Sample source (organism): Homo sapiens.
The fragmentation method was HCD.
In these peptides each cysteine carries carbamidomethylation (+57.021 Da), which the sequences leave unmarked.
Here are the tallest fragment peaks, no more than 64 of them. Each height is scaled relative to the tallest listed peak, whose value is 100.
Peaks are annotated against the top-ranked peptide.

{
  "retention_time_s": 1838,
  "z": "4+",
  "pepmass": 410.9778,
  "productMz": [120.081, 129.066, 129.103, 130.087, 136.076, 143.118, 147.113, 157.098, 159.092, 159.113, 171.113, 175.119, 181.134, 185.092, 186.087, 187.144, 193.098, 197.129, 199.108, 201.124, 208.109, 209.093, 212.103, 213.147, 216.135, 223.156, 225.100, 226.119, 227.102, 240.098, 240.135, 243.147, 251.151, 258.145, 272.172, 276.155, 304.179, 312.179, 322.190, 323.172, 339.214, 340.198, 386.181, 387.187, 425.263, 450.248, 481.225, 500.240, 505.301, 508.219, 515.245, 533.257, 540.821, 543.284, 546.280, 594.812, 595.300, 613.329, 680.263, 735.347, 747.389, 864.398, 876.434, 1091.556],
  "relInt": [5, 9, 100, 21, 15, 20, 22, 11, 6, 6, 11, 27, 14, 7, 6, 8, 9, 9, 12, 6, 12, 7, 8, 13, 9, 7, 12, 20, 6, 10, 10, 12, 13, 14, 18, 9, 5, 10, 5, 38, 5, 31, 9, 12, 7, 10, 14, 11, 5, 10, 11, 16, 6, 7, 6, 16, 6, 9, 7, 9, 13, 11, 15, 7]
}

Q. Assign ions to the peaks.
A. 129.103 is y1-H2O, 130.087 is y1-NH3, 147.113 is y1, 226.119 is b2-NH3, 243.147 is b2, 258.145 is y2-H2O, 276.155 is y2, 322.190 is b3-H2O, 323.172 is b3-NH3, 340.198 is b3, 387.187 is y3-NH3, 515.245 is y4-H2O, 533.257 is y4, 546.280 is y9++, 594.812 is y10++, 747.389 is y6, 876.434 is y7, 1091.556 is y9

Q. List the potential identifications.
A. KNPLPSKETIEQEK
Estimated confidence: 99%

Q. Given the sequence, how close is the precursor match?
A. That is an error of +2.4 ppm, since the calculated m/z is 410.9768.

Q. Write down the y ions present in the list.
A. y1, y2, y4, y6, y7, y9 and y10.

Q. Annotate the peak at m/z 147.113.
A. The identity of the m/z 147.113 peak is y1: the last residue (K), charge 1+.